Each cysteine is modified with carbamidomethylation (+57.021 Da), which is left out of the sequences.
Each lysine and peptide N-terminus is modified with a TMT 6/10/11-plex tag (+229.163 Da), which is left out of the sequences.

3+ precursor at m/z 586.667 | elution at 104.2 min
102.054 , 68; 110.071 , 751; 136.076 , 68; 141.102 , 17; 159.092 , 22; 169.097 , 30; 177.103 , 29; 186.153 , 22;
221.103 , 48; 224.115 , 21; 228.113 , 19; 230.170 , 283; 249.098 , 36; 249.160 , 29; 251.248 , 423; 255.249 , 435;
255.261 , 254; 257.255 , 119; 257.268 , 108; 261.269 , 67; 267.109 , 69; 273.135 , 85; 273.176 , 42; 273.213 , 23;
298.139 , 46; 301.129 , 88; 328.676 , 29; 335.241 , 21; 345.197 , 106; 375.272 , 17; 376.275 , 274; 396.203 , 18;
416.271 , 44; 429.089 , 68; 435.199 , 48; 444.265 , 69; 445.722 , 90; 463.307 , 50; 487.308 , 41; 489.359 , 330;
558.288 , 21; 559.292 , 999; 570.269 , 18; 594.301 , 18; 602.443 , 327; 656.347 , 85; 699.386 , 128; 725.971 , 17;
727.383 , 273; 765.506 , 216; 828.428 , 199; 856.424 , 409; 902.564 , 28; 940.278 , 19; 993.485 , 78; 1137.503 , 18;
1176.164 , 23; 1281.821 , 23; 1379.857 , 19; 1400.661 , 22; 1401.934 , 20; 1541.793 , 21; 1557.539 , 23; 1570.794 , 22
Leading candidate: DVDPAEHYILK
Confidence: very strong
Modified residues: only the fixed ones; Monoisotopic mass: 1756.9765 Da; Share of listed intensity explained: 69%; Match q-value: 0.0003
Annotated peaks: y1 +K 376.275, y2 +L 489.359, y3 +I 602.443, y4 +Y 765.506, y5 +H 902.564, b1 +D 345.197, b2 +V 444.265, b3 +D 559.292, b4 +P 656.347, b5 +A 727.383, b6 +E 856.424, b7 +H 993.485, a2 416.271, a5 699.386, a6 828.428, int PA-CO 141.102, int PA 169.097, int EH-H2O 249.098, int EH 267.109, int HY-CO 273.135, int PAE 298.139, int HY 301.129, int PAEH 435.199, Imm-E 102.054, Imm-H 110.071, Imm-Y 136.076, intact tag 230.170

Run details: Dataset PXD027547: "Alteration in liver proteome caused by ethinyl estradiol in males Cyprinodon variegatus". Taxonomy: Cyprinodon variegatus. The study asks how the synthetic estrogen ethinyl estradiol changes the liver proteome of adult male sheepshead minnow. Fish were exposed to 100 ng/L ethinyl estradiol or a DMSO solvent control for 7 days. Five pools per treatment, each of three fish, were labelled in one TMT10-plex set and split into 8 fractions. Experimental condition: run type: fraction series; material: liver; sex: male; TMT mix: 5 ethinyl estradiol 100 ng/L pools and 5 solvent control (DMSO) pools; time: 7 days exposure. Proteins were cut into peptides with trypsin. MS used: LTQ Orbitrap Elite.